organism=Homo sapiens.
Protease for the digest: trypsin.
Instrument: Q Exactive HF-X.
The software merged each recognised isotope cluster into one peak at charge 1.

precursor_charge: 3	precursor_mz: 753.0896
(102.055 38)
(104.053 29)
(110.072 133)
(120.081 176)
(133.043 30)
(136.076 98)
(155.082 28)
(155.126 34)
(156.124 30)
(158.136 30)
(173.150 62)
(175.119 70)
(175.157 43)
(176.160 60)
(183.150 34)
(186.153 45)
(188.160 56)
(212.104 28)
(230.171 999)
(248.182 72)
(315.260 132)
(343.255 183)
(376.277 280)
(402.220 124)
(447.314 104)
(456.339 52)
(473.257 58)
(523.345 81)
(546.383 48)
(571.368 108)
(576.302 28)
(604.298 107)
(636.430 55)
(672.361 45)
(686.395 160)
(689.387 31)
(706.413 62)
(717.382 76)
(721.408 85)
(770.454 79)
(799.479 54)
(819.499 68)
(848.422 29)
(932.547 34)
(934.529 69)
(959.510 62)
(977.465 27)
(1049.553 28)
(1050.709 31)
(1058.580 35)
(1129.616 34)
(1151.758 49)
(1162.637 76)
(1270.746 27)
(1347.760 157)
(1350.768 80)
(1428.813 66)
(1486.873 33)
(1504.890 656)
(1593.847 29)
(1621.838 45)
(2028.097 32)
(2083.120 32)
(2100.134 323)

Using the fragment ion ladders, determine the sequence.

Neutral precursor mass: 2256.247 Da, from m/z 753.0896 at charge 3+.

From a start of water plus a proton (19.018), the y ions read from the C-terminal end:
y1 376.277: +357.259 = K(+229.16)
y2 523.345: +147.068 = F
y3 636.430: +113.085 = L/I
y5 1050.709: +414.279 = a gap, perhaps G + K(+229.16)
y6 1151.758: +101.049 = T
Subtracting the last y ion from MH+: 1105.50 = residues not identified by this step

b ladder, read from the N-terminal end, beginning with a proton (1.007):
b2 402.220: +401.213 = a gap, perhaps D + G, after taking off the terminal +229.16
b3 473.257: +71.037 = A
b4 604.298: +131.041 = M
b5 717.382: +113.084 = L/I
b6 848.422: +131.040 = M
b7 977.465: +129.043 = E
b? 1621.838: +644.373 = residues not identified by this step
Taking water and the last b ion from MH+ leaves 617.41 = residues not identified by this step

Across the two ladders, b 977.465 to the complement of y 1151.758: 129.04 = E

The steps fix <401.213>AMLMEET<414.279>LFK(+229.16), where a mass stands for residues that they leave open. Each L may be isoleucine.

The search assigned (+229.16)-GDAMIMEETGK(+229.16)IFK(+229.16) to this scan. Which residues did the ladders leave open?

401.213: (+229.16)-GD, 401.211 by calculation
414.279: GK(+229.16), 414.279 by calculation
Whole peptide: calculated 2256.247 Da, measured 2256.247.

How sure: 0.99
Explained peaks:
230.17	intact tag
376.28	y1
120.08	immonium F
402.22	b2
604.30	b4
523.35	y2
717.38	b5
473.26	b3
636.43	y3
1151.76	y6
1621.84	b11
102.06	immonium E
689.39	a5
1050.71	y5
848.42	b6
104.05	immonium M
1593.85	a11
576.30	a4
977.47	b7